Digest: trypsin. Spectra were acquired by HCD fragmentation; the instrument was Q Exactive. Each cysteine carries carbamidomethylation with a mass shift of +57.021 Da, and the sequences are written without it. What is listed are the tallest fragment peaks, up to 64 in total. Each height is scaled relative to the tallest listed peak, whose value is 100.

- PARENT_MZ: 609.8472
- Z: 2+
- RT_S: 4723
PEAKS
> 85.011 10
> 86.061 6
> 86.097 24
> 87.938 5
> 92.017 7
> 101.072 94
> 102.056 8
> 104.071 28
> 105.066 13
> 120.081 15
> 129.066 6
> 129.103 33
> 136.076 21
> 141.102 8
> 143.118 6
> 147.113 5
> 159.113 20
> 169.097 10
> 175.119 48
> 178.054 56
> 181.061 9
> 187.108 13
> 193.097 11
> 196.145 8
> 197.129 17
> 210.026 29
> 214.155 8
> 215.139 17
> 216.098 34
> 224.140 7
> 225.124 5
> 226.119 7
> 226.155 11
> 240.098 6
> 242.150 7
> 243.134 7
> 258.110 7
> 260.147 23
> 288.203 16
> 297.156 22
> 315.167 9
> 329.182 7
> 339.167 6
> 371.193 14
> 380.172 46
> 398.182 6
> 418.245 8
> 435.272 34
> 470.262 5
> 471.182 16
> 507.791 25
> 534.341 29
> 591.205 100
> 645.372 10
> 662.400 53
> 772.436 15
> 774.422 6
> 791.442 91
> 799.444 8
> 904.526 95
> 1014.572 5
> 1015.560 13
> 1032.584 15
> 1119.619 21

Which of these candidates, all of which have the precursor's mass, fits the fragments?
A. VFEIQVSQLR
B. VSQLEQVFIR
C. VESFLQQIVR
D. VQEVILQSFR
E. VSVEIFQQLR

B.

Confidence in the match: 99%
Assigned peaks:
* 86.097 = immonium L/I
* 101.072 = immonium Q
* 102.056 = immonium E
* 120.081 = immonium F
* 159.113 = a2
* 169.097 = b2-H2O
* 175.119 = y1
* 187.108 = b2
* 214.155 = internal QL-CO
* 215.139 = internal LE-CO
* 216.098 = internal SQ
* 225.124 = internal LE-H2O
* 240.098 = internal EQ-H2O
* 242.150 = internal QL
* 243.134 = internal LE
* 258.110 = internal EQ
* 288.203 = y2
* 297.156 = b3-H2O
* 315.167 = b3
* 329.182 = internal SQL
* 371.193 = internal QLE
* 418.245 = y3-NH3
* 435.272 = y3
* 470.262 = internal LEQV
* 507.791 = y8-H2O(2+)
* 534.341 = y4
* 645.372 = y5-NH3
* 662.400 = y5
* 774.422 = y6-NH3
* 791.442 = y6
* 904.526 = y7
* 1014.572 = y8-H2O
* 1015.560 = y8-NH3
* 1032.584 = y8
* 1119.619 = y9